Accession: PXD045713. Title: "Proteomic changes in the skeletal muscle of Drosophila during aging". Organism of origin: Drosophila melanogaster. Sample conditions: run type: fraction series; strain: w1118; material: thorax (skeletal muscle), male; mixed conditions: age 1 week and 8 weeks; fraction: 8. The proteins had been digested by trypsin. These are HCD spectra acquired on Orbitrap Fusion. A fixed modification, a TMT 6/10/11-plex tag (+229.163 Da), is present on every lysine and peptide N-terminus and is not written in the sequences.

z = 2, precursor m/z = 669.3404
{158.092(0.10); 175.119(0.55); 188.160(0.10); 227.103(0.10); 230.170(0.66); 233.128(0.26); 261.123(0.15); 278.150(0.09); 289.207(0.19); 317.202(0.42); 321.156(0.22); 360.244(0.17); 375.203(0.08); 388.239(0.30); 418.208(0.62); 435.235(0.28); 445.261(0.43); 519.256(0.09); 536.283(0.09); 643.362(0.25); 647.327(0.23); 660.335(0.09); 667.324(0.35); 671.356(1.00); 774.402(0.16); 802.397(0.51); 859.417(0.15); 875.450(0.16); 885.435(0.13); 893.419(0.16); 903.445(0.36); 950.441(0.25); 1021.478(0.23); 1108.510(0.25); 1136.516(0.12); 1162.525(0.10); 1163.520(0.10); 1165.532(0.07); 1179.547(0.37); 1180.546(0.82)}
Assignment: SAGPEMTPYR
Chance of being right: 99%
Lower-ranked matches: -
Chemical formula: C55[13C]4H93N14[15N]O18S
Monoisotopic mass: 1336.6648 Da
Precursor mass error: +1.1 ppm
Cleavages seen: 7 of 9
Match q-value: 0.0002
Measured neutral mass: 1336.666 Da
Ion assignments: 175.119 -> y1, 435.235 -> y3, 536.283 -> y4, 667.324 -> y5, 893.419 -> y7, 950.441 -> y8, 1021.478 -> y9, 317.202 -> b1, 388.239 -> b2, 445.261 -> b3, 671.356 -> b5, 802.397 -> b6, 903.445 -> b7, 158.092 -> y1-NH3, 321.156 -> y2-NH3, 418.208 -> y3-NH3, 519.256 -> y4-NH3, 885.435 -> b7-H2O, 289.207 -> a1, 360.244 -> a2, 643.362 -> a5, 774.402 -> a6, 875.450 -> a7, 660.335 -> precursor-H2O 2+, 227.103 -> int(PE), 233.128 -> int(PY-CO), 261.123 -> int(PY), 230.170 -> tag ion